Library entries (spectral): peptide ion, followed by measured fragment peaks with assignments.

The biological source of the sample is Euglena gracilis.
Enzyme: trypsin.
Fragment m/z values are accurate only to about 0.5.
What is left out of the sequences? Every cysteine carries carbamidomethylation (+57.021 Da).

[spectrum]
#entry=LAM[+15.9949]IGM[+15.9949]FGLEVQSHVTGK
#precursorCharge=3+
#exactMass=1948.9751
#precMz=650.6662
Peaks
- 305.15 (28.5) (y3),
- 332.13 (77.1) (b3),
- 341.16 (17.5),
- 370.16 (21.6),
- 427.67 (17.2),
- 442.25 (17.0),
- 502.24 (23.8) (b5),
- 547.26 (15.8),
- 551.65 (15.4),
- 567.93 (22.3),
- 577.78 (34.6) (y11 2+),
- 582.80 (16.2),
- 589.26 (25.0),
- 589.60 (19.6),
- 589.61 (27.7),
- 591.94 (22.5),
- 612.94 (40.6) (y17 3+),
- 628.32 (54.9) (y6),
- 629.32 (38.3),
- 629.64 (58.1),
- 630.31 (31.0),
- 635.05 (15.4),
- 638.33 (16.5),
- 645.29 (18.4),
- 647.14 (17.1),
- 647.95 (17.3),
- 648.66 (15.1),
- 656.29 (17.9),
- 694.32 (21.5),
- 696.35 (19.1) (b13-H2O 2+),
- 705.56 (15.9) (b13 2+),
- 724.83 (26.7) (y13 2+),
- 726.24 (16.0),
- 738.39 (17.1) (y7-H2O),
- 753.35 (100.0) (y14 2+),
- 753.85 (73.0),
- 754.36 (16.4),
- 756.38 (43.1) (y7),
- 757.38 (18.5) (y7 13C),
- 759.36 (22.1),
- 762.14 (17.0),
- 786.91 (15.1),
- 801.39 (20.2),
- 809.89 (59.3) (y15 2+),
- 809.91 (20.0),
- 810.39 (37.3),
- 810.40 (15.1),
- 810.42 (21.0),
- 810.90 (27.7),
- 853.37 (49.4) (b8),
- 855.45 (43.2) (y8),
- 856.44 (15.4) (y8 13C),
- 856.45 (15.3),
- 856.88 (16.6),
- 883.41 (15.7),
- 883.43 (23.9),
- 883.91 (25.8) (y16 2+),
- 884.42 (24.3),
- 885.42 (35.6),
- 886.94 (25.2),
- 918.94 (32.4) (y17 2+),
- 984.49 (30.0) (y9),
- 997.51 (22.6),
- 1097.58 (15.6) (y10)
P(correct): 0.99

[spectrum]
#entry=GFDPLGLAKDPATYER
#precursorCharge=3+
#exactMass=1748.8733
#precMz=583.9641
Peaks
- 304.13 (5.2) (y2),
- 305.98 (6.3),
- 368.65 (5.1),
- 369.15 (6.5),
- 369.89 (6.0),
- 381.23 (5.1),
- 397.21 (5.2),
- 397.46 (5.5),
- 398.42 (5.3),
- 409.06 (7.7),
- 429.15 (5.1),
- 433.08 (5.6),
- 463.04 (5.0),
- 477.56 (14.9) (y13 3+),
- 477.89 (14.2),
- 478.23 (15.5),
- 512.74 (5.6),
- 517.17 (5.1),
- 524.82 (5.0),
- 538.56 (6.0),
- 538.65 (5.3),
- 540.25 (5.5),
- 552.27 (5.2),
- 557.22 (5.1),
- 559.77 (5.3),
- 560.27 (6.5),
- 568.06 (5.3),
- 568.24 (12.5) (y4),
- 576.06 (5.4),
- 610.79 (17.0) (y11 2+),
- 611.28 (11.7),
- 611.29 (9.3),
- 611.30 (7.5),
- 611.79 (6.7),
- 649.52 (5.1),
- 650.77 (6.0),
- 651.33 (6.5),
- 655.01 (6.0),
- 660.33 (5.6),
- 667.33 (19.5) (y12 2+),
- 667.83 (7.6),
- 671.35 (6.2),
- 671.60 (11.0),
- 671.61 (5.1),
- 672.34 (5.2),
- 677.37 (5.8),
- 677.82 (5.4),
- 715.86 (100.0) (y13 2+),
- 716.36 (45.3),
- 716.39 (5.1),
- 716.86 (11.5),
- 716.87 (7.2),
- 716.87 (8.7),
- 721.73 (5.2),
- 736.34 (32.1) (y6),
- 737.34 (11.3) (y6 13C),
- 738.35 (9.2),
- 773.38 (36.2),
- 773.88 (45.3) (y14 2+),
- 774.38 (34.9),
- 814.42 (6.2),
- 844.43 (5.2),
- 851.37 (6.5) (y7),
- 1050.51 (9.0) (y9)
P(correct): 0.99

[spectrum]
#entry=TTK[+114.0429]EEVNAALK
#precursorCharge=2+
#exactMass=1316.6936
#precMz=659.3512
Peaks
- 257.09 (19.0),
- 260.09 (12.1),
- 260.17 (13.4) (y2),
- 269.12 (14.5),
- 269.13 (11.9),
- 348.14 (14.1),
- 354.15 (14.1),
- 372.15 (25.6),
- 427.20 (14.3) (b3-H2O),
- 445.21 (26.9) (b3),
- 458.97 (13.4),
- 473.23 (11.9),
- 479.25 (11.4),
- 483.20 (11.9),
- 501.19 (12.7),
- 501.25 (11.2),
- 516.29 (16.1) (y5),
- 527.12 (15.5),
- 529.77 (14.4),
- 534.28 (12.9),
- 542.24 (11.7),
- 549.77 (14.1),
- 556.24 (15.2) (b4-H2O),
- 558.27 (11.7),
- 558.28 (34.7),
- 558.78 (88.6) (y9 2+),
- 562.79 (16.8),
- 571.78 (17.5),
- 574.26 (18.1) (b4),
- 576.79 (15.7),
- 599.80 (11.1),
- 600.25 (13.9),
- 602.30 (13.7),
- 603.82 (10.9),
- 608.80 (18.5) (y10 2+),
- 610.79 (12.9),
- 619.36 (11.2),
- 623.79 (12.4),
- 628.31 (22.3),
- 633.31 (11.0),
- 641.29 (11.9),
- 650.32 (33.4) (precursor-H2O 2+),
- 650.33 (29.2),
- 650.36 (10.8),
- 650.82 (10.8),
- 650.83 (22.7),
- 650.83 (11.6),
- 651.32 (22.8),
- 651.82 (17.8),
- 657.25 (11.0),
- 661.63 (19.9),
- 671.31 (29.0),
- 672.32 (13.2),
- 693.31 (12.1),
- 727.38 (11.3) (y7-NH3),
- 744.39 (15.6),
- 744.41 (65.1) (y7),
- 758.35 (11.2),
- 775.38 (13.1),
- 802.37 (10.8) (b6),
- 873.46 (100.0) (y8),
- 874.45 (63.7) (y8 13C),
- 970.50 (12.2),
- 987.46 (11.1) (b8)
P(correct): 0.99